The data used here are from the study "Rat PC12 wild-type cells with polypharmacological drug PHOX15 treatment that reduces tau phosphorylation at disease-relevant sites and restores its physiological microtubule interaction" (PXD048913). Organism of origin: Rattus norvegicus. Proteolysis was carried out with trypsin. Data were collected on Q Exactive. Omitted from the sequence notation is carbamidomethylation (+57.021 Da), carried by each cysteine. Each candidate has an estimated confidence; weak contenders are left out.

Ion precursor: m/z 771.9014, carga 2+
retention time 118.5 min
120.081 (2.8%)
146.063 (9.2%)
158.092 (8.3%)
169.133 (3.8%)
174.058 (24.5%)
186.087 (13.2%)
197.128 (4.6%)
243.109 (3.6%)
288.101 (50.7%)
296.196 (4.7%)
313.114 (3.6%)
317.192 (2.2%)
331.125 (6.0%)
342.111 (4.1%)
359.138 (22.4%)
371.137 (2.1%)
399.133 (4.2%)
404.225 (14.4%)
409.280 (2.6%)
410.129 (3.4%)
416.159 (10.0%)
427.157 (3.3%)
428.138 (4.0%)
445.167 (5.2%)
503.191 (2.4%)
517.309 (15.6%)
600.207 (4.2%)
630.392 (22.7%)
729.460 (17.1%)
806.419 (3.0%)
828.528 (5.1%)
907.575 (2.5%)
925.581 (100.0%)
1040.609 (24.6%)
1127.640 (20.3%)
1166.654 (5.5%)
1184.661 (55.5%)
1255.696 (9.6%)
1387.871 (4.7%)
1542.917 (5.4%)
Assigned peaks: 146.063 = a1; 158.092 = y1-NH3; 169.133 = int(PV-CO); 174.058 = b1; 186.087 = int(NA); 197.128 = int(PV); 243.109 = int(NAG); 288.101 = b2; 296.196 = int(PVV); 317.192 = y3; 331.125 = int(AGSD); 342.111 = b3-NH3; 359.138 = b3; 399.133 = b4-NH3; 404.225 = y4; 409.280 = int(PVVI); 416.159 = b4; 503.191 = b5; 517.309 = y5; 600.207 = b6-H2O; 630.392 = y6; 729.460 = y7; 828.528 = y8; 907.575 = y9-H2O; 925.581 = y9; 1040.609 = y10; 1127.640 = y11; 1166.654 = y12-H2O; 1184.661 = y12; 1255.696 = y13
Sequences that fit: {"(ac)-MNAGSDPVVIISAAR": "99%"}
Modifications: acetylation on the N-terminus | Formula: C65H111N19O22S | Calculated mass: 1541.7872 Da | Error: +0.7 ppm | Explained intensity: 93% | Bond coverage: 12 of 14 | Stretches of unproven order: A13-R15